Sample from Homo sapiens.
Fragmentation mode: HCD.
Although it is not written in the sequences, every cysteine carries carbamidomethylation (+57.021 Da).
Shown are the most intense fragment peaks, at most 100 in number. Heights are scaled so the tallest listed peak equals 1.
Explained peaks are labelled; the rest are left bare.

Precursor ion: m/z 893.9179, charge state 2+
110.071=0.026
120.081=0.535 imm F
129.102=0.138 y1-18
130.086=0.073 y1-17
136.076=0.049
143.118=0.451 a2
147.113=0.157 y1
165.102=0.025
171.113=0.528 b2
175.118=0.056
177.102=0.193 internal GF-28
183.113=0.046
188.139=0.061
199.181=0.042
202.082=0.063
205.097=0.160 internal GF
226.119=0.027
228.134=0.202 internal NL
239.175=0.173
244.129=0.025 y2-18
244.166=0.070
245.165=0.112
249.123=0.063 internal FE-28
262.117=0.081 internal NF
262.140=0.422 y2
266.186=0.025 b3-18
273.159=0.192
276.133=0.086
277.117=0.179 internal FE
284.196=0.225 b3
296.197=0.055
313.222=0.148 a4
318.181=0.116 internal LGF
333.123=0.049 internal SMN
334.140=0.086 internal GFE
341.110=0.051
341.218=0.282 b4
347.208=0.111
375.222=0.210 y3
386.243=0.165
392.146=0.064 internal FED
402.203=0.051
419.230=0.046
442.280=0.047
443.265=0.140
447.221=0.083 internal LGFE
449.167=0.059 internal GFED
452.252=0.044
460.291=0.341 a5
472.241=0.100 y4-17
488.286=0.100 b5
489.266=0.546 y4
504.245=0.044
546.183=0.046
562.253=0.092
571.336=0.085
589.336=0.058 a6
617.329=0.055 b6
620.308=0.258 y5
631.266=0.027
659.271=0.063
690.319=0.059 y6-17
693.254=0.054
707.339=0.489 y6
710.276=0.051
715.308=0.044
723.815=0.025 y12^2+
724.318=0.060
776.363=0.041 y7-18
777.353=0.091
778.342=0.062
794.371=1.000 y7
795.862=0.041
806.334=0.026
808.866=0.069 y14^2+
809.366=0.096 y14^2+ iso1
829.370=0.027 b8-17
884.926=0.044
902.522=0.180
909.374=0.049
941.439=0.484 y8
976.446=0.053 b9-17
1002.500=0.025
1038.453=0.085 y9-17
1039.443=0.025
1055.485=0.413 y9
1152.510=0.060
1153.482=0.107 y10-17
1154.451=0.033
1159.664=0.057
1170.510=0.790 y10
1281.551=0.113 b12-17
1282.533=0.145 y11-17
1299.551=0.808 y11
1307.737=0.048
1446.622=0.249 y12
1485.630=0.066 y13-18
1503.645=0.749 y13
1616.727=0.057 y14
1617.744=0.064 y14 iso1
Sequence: GLLGFEDNFSSMNLDK
Certainty: almost certain, 99%
Matched intensity: 80%; Backbone bonds with an ion: 14 of 15